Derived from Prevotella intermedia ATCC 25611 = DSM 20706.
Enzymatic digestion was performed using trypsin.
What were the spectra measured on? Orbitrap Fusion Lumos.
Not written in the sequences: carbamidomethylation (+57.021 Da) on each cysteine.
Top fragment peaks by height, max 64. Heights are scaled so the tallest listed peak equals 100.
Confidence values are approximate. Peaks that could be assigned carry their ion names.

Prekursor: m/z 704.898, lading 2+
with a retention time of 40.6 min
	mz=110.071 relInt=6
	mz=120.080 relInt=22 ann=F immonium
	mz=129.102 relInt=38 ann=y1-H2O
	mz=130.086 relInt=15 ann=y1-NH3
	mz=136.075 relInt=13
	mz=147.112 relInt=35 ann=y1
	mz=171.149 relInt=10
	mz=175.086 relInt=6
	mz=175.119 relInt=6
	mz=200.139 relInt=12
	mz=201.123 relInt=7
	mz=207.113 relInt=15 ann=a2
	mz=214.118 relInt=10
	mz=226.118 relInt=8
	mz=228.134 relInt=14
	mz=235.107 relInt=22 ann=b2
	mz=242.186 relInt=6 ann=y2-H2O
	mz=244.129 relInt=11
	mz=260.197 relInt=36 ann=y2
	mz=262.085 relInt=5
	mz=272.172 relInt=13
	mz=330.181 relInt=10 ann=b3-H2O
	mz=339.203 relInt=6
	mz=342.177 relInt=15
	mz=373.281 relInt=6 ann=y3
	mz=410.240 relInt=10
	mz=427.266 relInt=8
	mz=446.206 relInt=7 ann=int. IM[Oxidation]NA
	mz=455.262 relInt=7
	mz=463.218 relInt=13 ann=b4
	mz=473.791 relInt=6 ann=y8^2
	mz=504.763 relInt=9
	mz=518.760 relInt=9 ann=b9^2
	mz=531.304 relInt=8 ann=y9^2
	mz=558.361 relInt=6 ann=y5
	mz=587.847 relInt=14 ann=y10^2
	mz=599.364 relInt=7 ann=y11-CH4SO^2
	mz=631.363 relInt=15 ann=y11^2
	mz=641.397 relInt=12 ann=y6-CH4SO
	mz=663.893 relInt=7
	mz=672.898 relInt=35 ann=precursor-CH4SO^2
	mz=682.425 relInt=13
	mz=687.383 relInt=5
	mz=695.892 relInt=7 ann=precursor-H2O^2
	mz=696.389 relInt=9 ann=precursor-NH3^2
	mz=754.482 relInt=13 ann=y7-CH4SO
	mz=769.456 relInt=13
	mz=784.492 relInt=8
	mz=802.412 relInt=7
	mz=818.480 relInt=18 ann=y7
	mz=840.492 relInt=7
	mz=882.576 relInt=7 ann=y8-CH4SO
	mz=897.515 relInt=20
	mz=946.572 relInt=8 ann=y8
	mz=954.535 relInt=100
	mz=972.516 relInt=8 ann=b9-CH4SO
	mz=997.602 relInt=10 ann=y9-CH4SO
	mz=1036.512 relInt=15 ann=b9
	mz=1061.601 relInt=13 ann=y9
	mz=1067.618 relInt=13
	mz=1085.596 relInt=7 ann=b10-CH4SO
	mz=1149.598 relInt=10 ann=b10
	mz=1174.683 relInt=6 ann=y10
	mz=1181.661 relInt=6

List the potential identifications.
FSLDKIM[Oxidation]NAIIK
Probability: 0.99
Another precursor seems to contribute: AGVNIGGASPLSIPR, charge 2, m/z 704.90; its peaks: y1 175.119, b3 228.134, y2 272.172, b4 342.177, b5 455.262, y6 682.425, y7 769.456, y8 840.492, y9 897.515, y10 954.535, y11 1067.618, y12 1181.661